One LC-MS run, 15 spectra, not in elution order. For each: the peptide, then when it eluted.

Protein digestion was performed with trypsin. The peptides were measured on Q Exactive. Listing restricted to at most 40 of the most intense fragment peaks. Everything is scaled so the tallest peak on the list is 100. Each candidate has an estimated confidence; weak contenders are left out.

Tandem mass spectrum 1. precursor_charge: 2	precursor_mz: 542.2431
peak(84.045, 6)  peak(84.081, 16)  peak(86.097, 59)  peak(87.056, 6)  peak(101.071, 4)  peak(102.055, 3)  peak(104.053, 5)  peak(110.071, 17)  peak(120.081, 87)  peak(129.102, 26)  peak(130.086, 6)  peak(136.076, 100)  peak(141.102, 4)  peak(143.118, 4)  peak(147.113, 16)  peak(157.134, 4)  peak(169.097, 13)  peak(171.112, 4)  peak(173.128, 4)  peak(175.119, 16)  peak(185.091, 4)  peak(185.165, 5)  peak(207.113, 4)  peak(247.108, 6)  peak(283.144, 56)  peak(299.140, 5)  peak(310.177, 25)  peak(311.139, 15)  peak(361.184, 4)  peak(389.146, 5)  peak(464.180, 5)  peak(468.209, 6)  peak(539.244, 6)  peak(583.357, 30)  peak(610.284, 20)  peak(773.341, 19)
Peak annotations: 147.113 (y1), 310.177 (y2), 539.244 (y5), 610.284 (y6), 773.341 (y7), 311.139 (b2), 129.102 (y1-H2O), 130.086 (y1-NH3), 283.144 (a2), 84.081 (immonium K-NH3), 120.081 (immonium F), 136.076 (immonium Y)
Proposed peptide: FYYAGGDYK
Confidence: 0.99
Eluted at 22.7 min

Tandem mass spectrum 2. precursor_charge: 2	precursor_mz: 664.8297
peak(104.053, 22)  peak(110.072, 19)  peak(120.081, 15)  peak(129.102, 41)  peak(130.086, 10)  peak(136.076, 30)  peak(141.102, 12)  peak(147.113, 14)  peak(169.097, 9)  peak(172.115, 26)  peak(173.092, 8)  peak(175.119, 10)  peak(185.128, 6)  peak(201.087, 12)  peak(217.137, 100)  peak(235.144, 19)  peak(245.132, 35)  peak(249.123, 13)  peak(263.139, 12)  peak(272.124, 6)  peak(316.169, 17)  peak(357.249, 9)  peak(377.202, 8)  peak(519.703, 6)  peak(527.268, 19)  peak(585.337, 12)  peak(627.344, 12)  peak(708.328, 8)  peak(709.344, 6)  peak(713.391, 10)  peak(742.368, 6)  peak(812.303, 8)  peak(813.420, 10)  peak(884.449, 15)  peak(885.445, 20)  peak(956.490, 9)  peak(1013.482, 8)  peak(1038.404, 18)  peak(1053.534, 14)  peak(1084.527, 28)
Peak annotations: 147.113 (y1), 377.202 (y3), 627.344 (y5), 742.368 (y6), 813.420 (y7), 884.449 (y8), 1013.482 (y9), 1084.527 (y10), 245.132 (b2), 316.169 (b3), 129.102 (y1-H2O), 130.086 (y1-NH3), 217.137 (a2), 173.092 (internal AE-CO), 185.128 (internal LA), 201.087 (internal AE), 272.124 (internal AEA), 104.053 (immonium M), 110.072 (immonium H)
Proposed peptide: MLAEAADHLTEK
Confidence: 0.99
Likely interfering peptide: FEPAGDQPEAIR [z=2] - 175.119 (y1), 585.337 (y5), 713.391 (y6), 885.445 (y8), 1053.534 (y10)
Eluted at 21.2 min

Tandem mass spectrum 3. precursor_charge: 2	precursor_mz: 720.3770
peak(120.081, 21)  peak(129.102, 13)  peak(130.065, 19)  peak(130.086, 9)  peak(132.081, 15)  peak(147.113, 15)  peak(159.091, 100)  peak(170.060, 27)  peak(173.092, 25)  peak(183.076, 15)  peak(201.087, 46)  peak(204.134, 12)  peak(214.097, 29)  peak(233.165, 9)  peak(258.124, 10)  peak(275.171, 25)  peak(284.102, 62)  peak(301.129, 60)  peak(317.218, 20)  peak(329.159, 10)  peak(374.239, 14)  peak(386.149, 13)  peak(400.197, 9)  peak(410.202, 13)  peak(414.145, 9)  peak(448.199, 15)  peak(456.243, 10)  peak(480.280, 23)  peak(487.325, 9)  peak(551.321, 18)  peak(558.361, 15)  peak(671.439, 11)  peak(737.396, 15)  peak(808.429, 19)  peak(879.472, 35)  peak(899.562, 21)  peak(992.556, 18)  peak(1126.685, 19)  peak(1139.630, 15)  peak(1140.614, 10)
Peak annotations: 147.113 (y1), 317.218 (y3), 480.280 (y4), 551.321 (y5), 737.396 (y6), 808.429 (y7), 879.472 (y8), 992.556 (y9), 1139.630 (y10), 301.129 (b2), 448.199 (b3), 129.102 (y1-H2O), 130.086 (y1-NH3), 284.102 (b2-NH3), 258.124 (internal AW), 329.159 (internal AAW), 400.197 (internal AAWA), 120.081 (immonium F), 159.091 (immonium W)
Proposed peptide: WNFLAAWAYGLK
Confidence: 0.99
Likely interfering peptide: EALGGLDILALVAGK [z=2] - 201.087 (b2), 204.134 (y2), 275.171 (y3), 374.239 (y4), 487.325 (y5), 558.361 (y6), 899.562 (y9), 1126.685 (y12)
Eluted at 58.7 min

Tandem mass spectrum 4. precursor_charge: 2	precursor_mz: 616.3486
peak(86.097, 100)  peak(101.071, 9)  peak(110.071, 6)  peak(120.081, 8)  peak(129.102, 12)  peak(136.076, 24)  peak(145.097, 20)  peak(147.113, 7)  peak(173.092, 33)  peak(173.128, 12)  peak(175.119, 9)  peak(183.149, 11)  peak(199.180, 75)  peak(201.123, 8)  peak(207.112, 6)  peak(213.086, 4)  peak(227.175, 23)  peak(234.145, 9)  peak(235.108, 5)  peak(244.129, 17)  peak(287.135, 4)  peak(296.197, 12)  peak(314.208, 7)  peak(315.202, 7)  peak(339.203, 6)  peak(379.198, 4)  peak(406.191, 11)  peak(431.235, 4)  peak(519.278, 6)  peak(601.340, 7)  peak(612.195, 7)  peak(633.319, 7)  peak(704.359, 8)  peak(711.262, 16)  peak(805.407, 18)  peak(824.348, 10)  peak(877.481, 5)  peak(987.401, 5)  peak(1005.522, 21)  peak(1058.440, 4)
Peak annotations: 147.113 (y1), 234.145 (y2), 406.191 (y4), 519.278 (y5), 633.319 (y6), 704.359 (y7), 805.407 (y8), 1005.522 (y10), 227.175 (b2), 314.208 (b3), 129.102 (y1-H2O), 296.197 (b3-H2O), 199.180 (a2), 145.097 (internal TA-CO), 173.092 (internal TA), 173.128 (internal IS-CO), 201.123 (internal IS), 287.135 (internal TAN), 86.097 (immonium L/I)
Proposed peptide: LISITANLGDSK
Confidence: 0.99
Eluted at 31.3 min

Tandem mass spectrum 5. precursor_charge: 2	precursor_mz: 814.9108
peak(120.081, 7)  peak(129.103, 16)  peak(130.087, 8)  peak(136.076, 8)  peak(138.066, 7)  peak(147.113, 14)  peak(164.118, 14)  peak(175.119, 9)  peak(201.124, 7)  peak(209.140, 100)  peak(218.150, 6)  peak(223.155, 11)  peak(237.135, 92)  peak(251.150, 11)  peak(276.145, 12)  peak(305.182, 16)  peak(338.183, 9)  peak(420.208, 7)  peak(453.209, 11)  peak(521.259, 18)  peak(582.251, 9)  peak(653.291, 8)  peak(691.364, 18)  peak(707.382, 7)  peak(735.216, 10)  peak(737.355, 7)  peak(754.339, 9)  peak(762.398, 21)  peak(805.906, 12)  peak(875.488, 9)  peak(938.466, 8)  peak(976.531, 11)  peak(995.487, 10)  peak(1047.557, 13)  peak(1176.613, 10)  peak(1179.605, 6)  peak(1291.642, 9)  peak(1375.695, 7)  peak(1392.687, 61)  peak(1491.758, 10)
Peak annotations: 147.113 (y1), 218.150 (y2), 305.182 (y3), 420.208 (y4), 521.259 (y5), 691.364 (y7), 762.398 (y8), 875.488 (y9), 976.531 (y10), 1176.613 (y12), 1291.642 (y13), 1392.687 (y14), 1491.758 (y15), 237.135 (b2), 338.183 (b3), 453.209 (b4), 582.251 (b5), 653.291 (b6), 754.339 (b7), 938.466 (b9), 995.487 (b10), 129.103 (y1-H2O), 130.087 (y1-NH3), 201.124 (y2-NH3), 209.140 (a2), 805.906 (precursor-H2O(2+))
Proposed peptide: HVTDEATLAGLTDSAK
Confidence: 0.99
Eluted at 25.4 min

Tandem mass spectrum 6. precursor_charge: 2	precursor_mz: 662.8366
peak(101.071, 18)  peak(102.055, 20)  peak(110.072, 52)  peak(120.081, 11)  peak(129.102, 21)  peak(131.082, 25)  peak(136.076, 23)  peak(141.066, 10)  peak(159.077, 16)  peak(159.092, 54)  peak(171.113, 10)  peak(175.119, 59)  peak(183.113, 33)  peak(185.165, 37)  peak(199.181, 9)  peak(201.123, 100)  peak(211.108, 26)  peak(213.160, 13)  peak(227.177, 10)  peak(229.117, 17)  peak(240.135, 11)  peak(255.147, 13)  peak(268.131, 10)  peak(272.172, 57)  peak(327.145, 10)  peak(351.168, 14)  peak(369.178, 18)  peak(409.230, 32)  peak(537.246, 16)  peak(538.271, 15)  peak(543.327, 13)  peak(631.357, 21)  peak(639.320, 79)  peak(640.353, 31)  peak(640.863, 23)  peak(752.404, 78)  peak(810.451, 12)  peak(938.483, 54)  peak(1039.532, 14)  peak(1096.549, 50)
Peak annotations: 175.119 (y1), 272.172 (y2), 409.230 (y3), 538.271 (y4), 639.320 (y5), 752.404 (y6), 938.483 (y7), 1039.532 (y8), 1096.549 (y9), 229.117 (b2), 255.147 (y2-NH3), 211.108 (b2-H2O), 268.131 (b3-H2O), 369.178 (b4-H2O), 102.055 (a1), 201.123 (a2), 131.082 (internal GT-CO), 141.066 (internal GT-H2O), 159.077 (internal GT), 110.072 (immonium H), 159.092 (immonium W)
Proposed peptide: EVGTWLTEHPR
Confidence: 0.99
Eluted at 24.6 min

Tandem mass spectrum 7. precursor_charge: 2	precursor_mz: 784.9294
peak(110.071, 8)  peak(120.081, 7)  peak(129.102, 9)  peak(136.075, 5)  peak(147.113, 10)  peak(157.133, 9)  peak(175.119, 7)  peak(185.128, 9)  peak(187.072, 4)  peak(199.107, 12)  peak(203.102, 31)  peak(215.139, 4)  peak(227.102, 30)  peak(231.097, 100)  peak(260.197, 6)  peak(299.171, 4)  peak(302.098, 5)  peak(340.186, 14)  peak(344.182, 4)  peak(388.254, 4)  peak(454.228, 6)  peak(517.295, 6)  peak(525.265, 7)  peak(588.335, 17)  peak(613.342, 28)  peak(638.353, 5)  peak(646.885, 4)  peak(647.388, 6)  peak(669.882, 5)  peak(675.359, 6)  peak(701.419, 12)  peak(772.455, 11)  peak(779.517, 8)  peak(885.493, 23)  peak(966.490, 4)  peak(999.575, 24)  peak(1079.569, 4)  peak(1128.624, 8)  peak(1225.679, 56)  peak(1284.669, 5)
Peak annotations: 147.113 (y1), 260.197 (y2), 388.254 (y3), 517.295 (y4), 588.335 (y5), 701.419 (y6), 772.455 (y7), 999.575 (y9), 1128.624 (y10), 1225.679 (y11), 613.342 (y11(2+)), 669.882 (y12(2+)), 231.097 (b2), 344.182 (b3), 129.102 (y1-H2O), 203.102 (a2), 157.133 (internal AL-CO), 185.128 (internal AL), 199.107 (internal PE-CO), 227.102 (internal PE), 299.171 (internal LNA), 340.186 (internal EIP), 454.228 (internal PELN), 525.265 (internal PELNA), 638.353 (internal PELNAL)
Proposed peptide: TEIPELNALAEQLK
Confidence: 0.99
Eluted at 48.9 min

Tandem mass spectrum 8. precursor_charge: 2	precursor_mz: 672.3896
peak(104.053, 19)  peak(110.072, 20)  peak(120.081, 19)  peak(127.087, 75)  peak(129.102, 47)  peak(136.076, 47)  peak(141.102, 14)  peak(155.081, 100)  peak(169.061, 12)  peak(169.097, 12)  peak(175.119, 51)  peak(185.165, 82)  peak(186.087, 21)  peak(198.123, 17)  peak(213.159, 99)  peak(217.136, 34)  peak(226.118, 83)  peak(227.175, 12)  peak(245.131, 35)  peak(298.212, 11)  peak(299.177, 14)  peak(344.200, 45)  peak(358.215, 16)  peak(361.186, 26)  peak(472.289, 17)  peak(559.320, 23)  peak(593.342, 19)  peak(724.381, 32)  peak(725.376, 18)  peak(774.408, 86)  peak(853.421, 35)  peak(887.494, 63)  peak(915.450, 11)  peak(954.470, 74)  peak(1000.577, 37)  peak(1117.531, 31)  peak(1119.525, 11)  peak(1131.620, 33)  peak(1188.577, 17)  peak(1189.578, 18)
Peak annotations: 175.119 (y1), 472.289 (y4), 559.320 (y5), 774.408 (y7), 887.494 (y8), 1000.577 (y9), 1131.620 (y10), 213.159 (b2), 344.200 (b3), 185.165 (a2), 358.215 (internal MLL), 104.053 (immonium M)
Proposed peptide: LVMLLTNSPSIR
Confidence: 0.99
Likely interfering peptide: GPAYTEMSLFAR [z=2] - 155.081 (b2), 226.118 (b3), 593.342 (y5), 724.381 (y6), 853.421 (y7), 954.470 (y8), 1117.531 (y9), 1188.577 (y10)
Eluted at 38.9 min

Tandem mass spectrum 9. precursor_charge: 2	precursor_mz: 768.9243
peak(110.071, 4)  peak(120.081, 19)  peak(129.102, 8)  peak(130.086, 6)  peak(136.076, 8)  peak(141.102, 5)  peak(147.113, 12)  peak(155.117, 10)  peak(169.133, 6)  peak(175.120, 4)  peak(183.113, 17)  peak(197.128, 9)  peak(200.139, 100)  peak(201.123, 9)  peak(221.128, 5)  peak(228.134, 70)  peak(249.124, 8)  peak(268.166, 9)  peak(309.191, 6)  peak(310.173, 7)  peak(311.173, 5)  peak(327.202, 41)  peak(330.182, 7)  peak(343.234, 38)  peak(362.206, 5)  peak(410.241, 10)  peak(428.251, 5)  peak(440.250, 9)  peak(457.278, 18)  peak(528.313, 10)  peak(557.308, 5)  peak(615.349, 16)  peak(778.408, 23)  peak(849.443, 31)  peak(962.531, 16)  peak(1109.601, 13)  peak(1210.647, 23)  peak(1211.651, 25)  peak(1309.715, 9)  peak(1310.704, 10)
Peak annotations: 147.113 (y1), 343.234 (y3), 457.278 (y4), 528.313 (y5), 615.349 (y6), 778.408 (y7), 849.443 (y8), 962.531 (y9), 1109.601 (y10), 1210.647 (y11), 1309.715 (y12), 228.134 (b2), 327.202 (b3), 428.251 (b4), 129.102 (y1-H2O), 130.086 (y1-NH3), 440.250 (y4-NH3), 309.191 (b3-H2O), 310.173 (b3-NH3), 410.241 (b4-H2O), 557.308 (b5-H2O), 200.139 (a2), 169.133 (internal PV-CO), 183.113 (internal VT-H2O), 197.128 (internal PV), 201.123 (internal VT), 221.128 (internal TF-CO), 249.124 (internal TF), 311.173 (internal NPV), 362.206 (internal TFL), 120.081 (immonium F), 136.076 (immonium Y), 1211.651 (y11 13C)
Proposed peptide: NLVTFLAYSANPVK
Confidence: 0.99
Eluted at 51.9 min

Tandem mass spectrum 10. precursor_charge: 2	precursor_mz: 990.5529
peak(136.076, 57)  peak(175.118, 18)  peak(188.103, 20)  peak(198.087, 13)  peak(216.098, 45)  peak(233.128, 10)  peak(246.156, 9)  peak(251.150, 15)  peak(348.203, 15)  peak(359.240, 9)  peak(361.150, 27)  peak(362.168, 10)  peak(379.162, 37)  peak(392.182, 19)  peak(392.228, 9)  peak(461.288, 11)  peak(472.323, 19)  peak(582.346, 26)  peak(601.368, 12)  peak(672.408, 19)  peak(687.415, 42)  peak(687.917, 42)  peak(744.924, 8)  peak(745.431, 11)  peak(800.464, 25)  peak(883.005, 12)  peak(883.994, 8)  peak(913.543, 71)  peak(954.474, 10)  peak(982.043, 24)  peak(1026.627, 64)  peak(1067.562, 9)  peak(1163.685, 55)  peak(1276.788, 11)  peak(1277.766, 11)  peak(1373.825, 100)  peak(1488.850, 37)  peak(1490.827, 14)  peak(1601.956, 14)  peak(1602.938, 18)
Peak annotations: 175.118 (y1), 246.156 (y2), 359.240 (y3), 472.323 (y4), 601.368 (y5), 672.408 (y6), 800.464 (y7), 913.543 (y8), 1026.627 (y9), 1163.685 (y10), 582.346 (y10(2+)), 1276.788 (y11), 1373.825 (y12), 687.415 (y12(2+)), 1488.850 (y13), 744.924 (y13(2+)), 1601.956 (y14), 883.005 (y15(2+)), 216.098 (b2), 379.162 (b3), 954.474 (b8), 1067.562 (b9), 198.087 (b2-H2O), 361.150 (b3-H2O), 188.103 (a2), 982.043 (precursor-NH3(2+)), 251.150 (internal LH), 348.203 (internal PLH), 392.182 (internal YLD), 461.288 (internal PLHL), 136.076 (immonium Y), 687.917 (y12(2+) 13C), 745.431 (y13(2+) 13C)
Proposed peptide: NTYLDPLHLLQAELLAR
Confidence: 0.99
Eluted at 58.7 min

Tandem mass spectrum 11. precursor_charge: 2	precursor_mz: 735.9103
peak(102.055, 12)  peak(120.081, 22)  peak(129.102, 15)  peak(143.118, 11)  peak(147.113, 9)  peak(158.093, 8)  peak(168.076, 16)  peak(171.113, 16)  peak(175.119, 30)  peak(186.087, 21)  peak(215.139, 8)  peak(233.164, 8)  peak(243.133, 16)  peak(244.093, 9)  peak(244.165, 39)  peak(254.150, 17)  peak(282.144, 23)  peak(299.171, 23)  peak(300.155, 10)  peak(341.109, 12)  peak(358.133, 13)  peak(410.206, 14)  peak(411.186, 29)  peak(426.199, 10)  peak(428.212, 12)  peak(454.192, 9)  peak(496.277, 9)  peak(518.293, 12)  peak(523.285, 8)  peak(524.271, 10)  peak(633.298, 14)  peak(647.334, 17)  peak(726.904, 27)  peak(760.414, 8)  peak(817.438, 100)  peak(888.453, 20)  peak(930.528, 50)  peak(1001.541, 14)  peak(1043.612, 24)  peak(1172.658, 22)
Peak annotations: 175.119 (y1), 518.293 (y4), 647.334 (y5), 760.414 (y6), 817.438 (y7), 930.528 (y8), 1043.612 (y9), 1172.658 (y10), 186.087 (b2), 299.171 (b3), 428.212 (b4), 168.076 (b2-H2O), 282.144 (b3-NH3), 410.206 (b4-H2O), 411.186 (b4-NH3), 523.285 (b5-H2O), 524.271 (b5-NH3), 158.093 (a2), 726.904 (precursor-H2O(2+)), 143.118 (internal GL-CO), 171.113 (internal GL), 215.139 (internal TL), 243.133 (internal LE), 300.155 (internal GLE), 102.055 (immonium E)
Proposed peptide: QGLELLGLETLER
Confidence: 0.99
Eluted at 51.0 min

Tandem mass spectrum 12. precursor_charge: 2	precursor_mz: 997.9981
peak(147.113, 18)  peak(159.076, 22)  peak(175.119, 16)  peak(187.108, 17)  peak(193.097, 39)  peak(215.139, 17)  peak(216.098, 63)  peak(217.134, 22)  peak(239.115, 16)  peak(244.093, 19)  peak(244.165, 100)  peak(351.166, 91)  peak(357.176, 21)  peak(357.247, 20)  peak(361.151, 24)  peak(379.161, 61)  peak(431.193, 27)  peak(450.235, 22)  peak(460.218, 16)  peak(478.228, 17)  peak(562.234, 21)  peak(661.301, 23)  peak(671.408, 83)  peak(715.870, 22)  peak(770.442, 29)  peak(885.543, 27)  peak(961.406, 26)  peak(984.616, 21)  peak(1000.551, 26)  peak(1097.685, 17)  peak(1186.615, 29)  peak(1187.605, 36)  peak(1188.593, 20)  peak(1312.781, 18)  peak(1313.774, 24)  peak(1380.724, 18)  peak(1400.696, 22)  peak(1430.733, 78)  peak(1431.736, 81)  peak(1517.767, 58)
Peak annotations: 147.113 (y1), 244.165 (y2), 357.247 (y3), 770.442 (y7), 1000.551 (y9), 1186.615 (y11), 1430.733 (y13), 715.870 (y13(2+)), 1517.767 (y14), 159.076 (b2), 216.098 (b3), 379.161 (b4), 478.228 (b5), 361.151 (b4-H2O), 460.218 (b5-H2O), 351.166 (a4), 450.235 (a5), 187.108 (internal VS), 431.193 (internal PFGE), 562.234 (internal PFGEM), 661.301 (internal PFGEMV), 1431.736 (y13 13C)
Proposed peptide: SAGYVSPFGEMVANDILPK
Confidence: 0.99
Eluted at 55.0 min

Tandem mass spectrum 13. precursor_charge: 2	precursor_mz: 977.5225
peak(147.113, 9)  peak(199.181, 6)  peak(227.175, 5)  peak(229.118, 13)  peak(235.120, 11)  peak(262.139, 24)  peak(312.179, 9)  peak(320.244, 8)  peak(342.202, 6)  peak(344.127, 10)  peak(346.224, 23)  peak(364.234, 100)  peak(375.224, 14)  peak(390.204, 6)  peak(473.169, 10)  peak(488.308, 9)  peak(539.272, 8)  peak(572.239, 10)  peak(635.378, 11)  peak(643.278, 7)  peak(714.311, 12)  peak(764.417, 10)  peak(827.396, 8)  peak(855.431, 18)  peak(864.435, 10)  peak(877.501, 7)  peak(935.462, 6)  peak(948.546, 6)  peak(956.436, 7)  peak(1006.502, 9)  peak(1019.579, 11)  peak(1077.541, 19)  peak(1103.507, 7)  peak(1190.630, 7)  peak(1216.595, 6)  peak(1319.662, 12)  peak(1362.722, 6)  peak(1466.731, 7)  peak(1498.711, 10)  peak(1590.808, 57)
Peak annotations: 147.113 (y1), 262.139 (y2), 375.224 (y3), 488.308 (y4), 635.378 (y5), 764.417 (y6), 877.501 (y7), 948.546 (y8), 1019.579 (y9), 1362.722 (y12), 1590.808 (y14), 864.435 (y15(2+)), 227.175 (b2), 364.234 (b3), 935.462 (b8), 1006.502 (b9), 1077.541 (b10), 539.272 (b10(2+)), 1190.630 (b11), 1319.662 (b12), 1466.731 (b13), 855.431 (y15-H2O(2+)), 346.224 (b3-H2O), 199.181 (a2), 229.118 (internal EV), 235.120 (internal HP), 342.202 (internal LID), 344.127 (internal PMD), 390.204 (internal IEF), 473.169 (internal PMDE), 572.239 (internal PMDEV), 643.278 (internal PMDEVA)
Proposed peptide: LLHPMDEVAAIEFLIDK
Confidence: 0.99
Eluted at 57.8 min

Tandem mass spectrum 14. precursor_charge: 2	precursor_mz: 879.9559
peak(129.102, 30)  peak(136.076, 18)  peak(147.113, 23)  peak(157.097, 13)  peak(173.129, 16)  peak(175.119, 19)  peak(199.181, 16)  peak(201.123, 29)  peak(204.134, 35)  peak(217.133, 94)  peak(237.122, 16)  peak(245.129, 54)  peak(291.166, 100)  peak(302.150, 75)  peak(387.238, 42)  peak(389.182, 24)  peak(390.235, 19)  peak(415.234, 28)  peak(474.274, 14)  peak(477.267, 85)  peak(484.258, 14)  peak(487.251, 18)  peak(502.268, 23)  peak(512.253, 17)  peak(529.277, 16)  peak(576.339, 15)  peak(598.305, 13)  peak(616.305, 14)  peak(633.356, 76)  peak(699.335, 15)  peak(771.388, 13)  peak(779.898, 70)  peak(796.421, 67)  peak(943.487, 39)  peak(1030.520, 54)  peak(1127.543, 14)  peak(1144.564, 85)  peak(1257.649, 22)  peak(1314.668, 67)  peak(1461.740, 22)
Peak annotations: 147.113 (y1), 204.134 (y2), 291.166 (y3), 390.235 (y4), 477.267 (y5), 576.339 (y6), 633.356 (y7), 796.421 (y8), 943.487 (y9), 1030.520 (y10), 1144.564 (y11), 1257.649 (y12), 1314.668 (y13), 1461.740 (y14), 779.898 (y15(2+)), 201.123 (b2), 502.268 (b5), 129.102 (y1-H2O), 1127.543 (y11-NH3), 771.388 (y15-NH3(2+)), 484.258 (b5-H2O), 173.129 (a2), 474.274 (a5), 157.097 (internal GV), 217.133 (internal PF-CO), 245.129 (internal PF), 302.150 (internal PFG), 389.182 (internal SPFG), 415.234 (internal PFGL), 529.277 (internal PFGLN), 616.305 (internal PFGLNS), 136.076 (immonium Y)
Proposed peptide: ISPFGLNSFYGVSVSGK
Confidence: 0.99
Eluted at 48.2 min

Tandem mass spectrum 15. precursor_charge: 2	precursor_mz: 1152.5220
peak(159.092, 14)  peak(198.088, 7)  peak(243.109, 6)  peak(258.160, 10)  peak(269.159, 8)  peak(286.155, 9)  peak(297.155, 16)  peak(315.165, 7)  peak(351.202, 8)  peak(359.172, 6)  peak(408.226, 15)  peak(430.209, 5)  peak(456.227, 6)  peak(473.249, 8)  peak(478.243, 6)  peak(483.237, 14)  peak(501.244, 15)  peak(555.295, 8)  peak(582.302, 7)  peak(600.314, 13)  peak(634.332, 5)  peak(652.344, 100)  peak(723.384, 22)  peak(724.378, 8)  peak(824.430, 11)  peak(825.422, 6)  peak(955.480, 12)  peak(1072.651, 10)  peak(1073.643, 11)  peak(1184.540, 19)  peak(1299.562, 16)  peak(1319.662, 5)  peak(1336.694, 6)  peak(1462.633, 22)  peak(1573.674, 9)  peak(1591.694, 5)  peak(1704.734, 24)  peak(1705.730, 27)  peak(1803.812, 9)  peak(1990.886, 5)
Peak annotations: 351.202 (y3), 408.226 (y4), 555.295 (y5), 652.344 (y6), 723.384 (y7), 824.430 (y8), 955.480 (y9), 1184.540 (y12), 1299.562 (y13), 1462.633 (y14), 1704.734 (y16), 1803.812 (y17), 315.165 (b4), 501.244 (b5), 600.314 (b6), 1573.674 (y15-NH3), 198.088 (b3-H2O), 297.155 (b4-H2O), 483.237 (b5-H2O), 582.302 (b6-H2O), 473.249 (a5), 243.109 (internal NQ), 258.160 (internal VW-CO), 286.155 (internal VW), 359.172 (internal PFGG), 430.209 (internal GSVW), 159.092 (immonium W), 1705.730 (y16 13C)
Proposed peptide: AGSVWVNQYDGGDMTAPFGGFK
Confidence: 0.99
Eluted at 48.2 min